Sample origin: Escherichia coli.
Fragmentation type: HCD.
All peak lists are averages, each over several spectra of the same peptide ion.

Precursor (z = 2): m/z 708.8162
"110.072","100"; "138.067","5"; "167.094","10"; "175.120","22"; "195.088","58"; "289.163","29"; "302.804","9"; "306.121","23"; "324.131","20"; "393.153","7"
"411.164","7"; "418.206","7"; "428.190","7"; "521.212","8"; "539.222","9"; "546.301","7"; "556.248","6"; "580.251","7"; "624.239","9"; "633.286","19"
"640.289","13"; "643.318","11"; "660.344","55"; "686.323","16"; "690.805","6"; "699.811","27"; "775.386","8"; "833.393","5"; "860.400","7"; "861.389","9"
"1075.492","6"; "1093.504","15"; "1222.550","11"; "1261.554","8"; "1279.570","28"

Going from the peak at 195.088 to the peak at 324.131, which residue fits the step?
Gap of 129.043 observed, consistent with residue mass 129.043 for glutamate (E).

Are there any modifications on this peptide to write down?
The answer is yes: dioxidation on W6.

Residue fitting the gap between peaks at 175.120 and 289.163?
The peaks are 114.043 apart, matching asparagine (N) with residue mass 114.043.

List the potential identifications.
HGESQW(diox)NKENR, very strong

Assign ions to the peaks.
y1 175.120
y2 289.163
y3 418.206
y4 546.301
y5 660.344
y8 1093.504
y9 1222.550
y10 1279.570
y10^2 640.289
b2 195.088
b3 324.131
b4 411.164
b5 539.222
y5-17 643.318
y6-18 860.400
y6-17 861.389
y8-18 1075.492
y10-18 1261.554
b3-18 306.121
b4-18 393.153
b5-18 521.212
a2 167.094
p-18^2 699.811
H immonium 110.072

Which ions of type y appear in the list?
y1, y2, y3, y4, y5, y8, y9 and y10.

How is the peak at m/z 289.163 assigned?
m/z 289.163 is labelled y2, which refers to the last 2 residues (NR), charge 1+.

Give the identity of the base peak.
At m/z 110.072: H immonium, corresponding to the immonium ion of histidine.